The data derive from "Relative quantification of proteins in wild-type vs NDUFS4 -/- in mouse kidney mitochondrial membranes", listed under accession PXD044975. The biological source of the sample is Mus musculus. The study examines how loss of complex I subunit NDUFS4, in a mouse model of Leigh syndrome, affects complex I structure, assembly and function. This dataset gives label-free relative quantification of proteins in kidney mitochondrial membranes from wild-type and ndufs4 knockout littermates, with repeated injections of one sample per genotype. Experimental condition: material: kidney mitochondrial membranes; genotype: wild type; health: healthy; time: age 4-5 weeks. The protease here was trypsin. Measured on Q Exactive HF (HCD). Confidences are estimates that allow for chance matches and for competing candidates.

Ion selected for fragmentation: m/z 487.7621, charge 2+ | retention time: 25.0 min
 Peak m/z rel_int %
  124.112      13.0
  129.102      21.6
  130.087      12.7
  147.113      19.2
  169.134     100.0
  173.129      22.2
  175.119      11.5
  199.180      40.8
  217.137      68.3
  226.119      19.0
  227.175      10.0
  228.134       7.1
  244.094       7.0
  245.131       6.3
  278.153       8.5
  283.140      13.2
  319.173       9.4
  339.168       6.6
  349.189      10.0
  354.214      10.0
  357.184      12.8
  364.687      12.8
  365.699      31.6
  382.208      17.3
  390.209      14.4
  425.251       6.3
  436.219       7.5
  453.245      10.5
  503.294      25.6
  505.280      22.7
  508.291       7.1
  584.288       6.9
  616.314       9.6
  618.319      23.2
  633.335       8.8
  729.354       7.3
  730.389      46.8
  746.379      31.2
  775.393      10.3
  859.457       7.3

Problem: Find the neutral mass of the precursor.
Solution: It comes to 973.510 Da, via (m/z − 1.00728) × 2.

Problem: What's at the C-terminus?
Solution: It is lysine (K).

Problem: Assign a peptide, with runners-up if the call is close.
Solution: IMPQGVAMK
Confidence in the match: 0.99

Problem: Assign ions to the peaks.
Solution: 147.113 -> y1, 278.153 -> y2, 349.189 -> y3, 505.280 -> y5, 633.335 -> y6, 730.389 -> y7, 365.699 -> y7 2+, 245.131 -> b2, 129.102 -> y1-H2O, 130.087 -> y1-NH3, 616.314 -> y6-NH3, 357.184 -> y7-NH3 2+, 217.137 -> a2, 228.134 -> internal-GVA, 283.140 -> internal-PQG, 382.208 -> internal-PQGV, 453.245 -> internal-PQGVA, 584.288 -> internal-PQGVAM

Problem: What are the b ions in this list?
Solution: b2.